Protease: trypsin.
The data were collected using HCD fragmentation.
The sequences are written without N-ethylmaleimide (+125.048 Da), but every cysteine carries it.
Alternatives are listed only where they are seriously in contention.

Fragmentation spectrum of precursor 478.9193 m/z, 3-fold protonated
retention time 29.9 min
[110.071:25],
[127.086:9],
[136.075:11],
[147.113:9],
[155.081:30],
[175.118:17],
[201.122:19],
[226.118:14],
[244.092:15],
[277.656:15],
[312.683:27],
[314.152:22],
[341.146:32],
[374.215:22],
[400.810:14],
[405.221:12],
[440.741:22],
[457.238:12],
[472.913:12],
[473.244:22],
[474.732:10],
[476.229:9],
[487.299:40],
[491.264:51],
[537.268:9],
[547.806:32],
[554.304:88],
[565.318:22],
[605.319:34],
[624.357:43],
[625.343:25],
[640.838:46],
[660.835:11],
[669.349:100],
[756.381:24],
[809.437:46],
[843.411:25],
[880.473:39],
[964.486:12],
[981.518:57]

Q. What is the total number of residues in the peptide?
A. 14 residues long.

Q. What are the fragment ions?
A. 175.12 y1+ +R | 374.22 y3+ +QA | 487.30 y4+ +L | 624.36 y5+ +H | 312.68 y5++ | 809.44 y7+ +GQ | 405.22 y7++ | 880.47 y8+ +A | 440.74 y8++ | 981.52 y9+ +T | 491.26 y9++ | 547.81 y10++ +I | 605.32 y11++ +D | 640.84 y12++ +A | 669.35 y13++ +G | 155.08 b2+ +PG | 226.12 b3+ +A | 341.15 b4+ +D | 474.73 b10++ | 964.49 y9-NH3+ | 660.84 y13-NH3++ | 537.27 b6-H2O+ | 127.09 a2+ | 472.91 p-H2O+++ | 473.24 p-NH3+++ | 244.09 internal GAD | 110.07 imm H

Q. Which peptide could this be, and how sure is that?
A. PGADITAGQHLQAR [secure]